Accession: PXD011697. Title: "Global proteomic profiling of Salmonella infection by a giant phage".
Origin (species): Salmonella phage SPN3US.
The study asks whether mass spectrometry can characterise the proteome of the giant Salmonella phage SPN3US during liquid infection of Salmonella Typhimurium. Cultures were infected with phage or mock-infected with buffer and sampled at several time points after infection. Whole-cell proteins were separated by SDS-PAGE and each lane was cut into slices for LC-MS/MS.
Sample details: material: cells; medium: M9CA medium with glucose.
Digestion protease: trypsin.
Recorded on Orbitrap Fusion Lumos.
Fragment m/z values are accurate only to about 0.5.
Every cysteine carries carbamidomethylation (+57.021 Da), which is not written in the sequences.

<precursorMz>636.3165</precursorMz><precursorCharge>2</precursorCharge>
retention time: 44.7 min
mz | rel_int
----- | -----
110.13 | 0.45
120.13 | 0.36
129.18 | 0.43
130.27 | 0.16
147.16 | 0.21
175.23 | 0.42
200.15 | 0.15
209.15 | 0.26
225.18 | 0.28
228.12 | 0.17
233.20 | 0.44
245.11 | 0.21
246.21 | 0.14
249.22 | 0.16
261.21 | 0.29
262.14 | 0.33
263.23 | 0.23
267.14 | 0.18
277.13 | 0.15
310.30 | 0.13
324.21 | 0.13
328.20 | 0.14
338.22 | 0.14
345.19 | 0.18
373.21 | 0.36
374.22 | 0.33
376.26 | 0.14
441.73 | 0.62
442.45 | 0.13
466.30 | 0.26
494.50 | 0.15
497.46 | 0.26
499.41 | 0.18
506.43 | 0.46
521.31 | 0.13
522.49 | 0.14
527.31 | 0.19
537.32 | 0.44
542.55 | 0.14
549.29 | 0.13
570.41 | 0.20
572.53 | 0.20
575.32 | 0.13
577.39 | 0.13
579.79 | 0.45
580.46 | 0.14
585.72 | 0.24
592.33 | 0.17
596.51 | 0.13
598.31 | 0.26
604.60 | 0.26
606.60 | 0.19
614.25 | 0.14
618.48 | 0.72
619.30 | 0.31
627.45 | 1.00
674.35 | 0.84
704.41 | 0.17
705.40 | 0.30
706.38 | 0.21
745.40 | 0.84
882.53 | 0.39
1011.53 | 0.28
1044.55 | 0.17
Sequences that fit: {"LFEHAHASGFR": 0.99}
Molecular formula: C58H82N18O15
Precursor error: -1.8 ppm
Bonds covered: 8 of 10
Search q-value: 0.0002
Precursor neutral mass: 1270.618 Da
Order taken from the database: S8-F10
Peaks accounted for:
110.13  imm H
120.13  imm F
175.23  y1
233.20  a2
261.21  b2
373.21  y7++
441.73  y8++
466.30  y4
506.43  y9++
527.31  b4
537.32  y5
579.79  y10++
598.31  b5
627.45  prec-H2O++
674.35  y6
745.40  y7
882.53  y8
1011.53  y9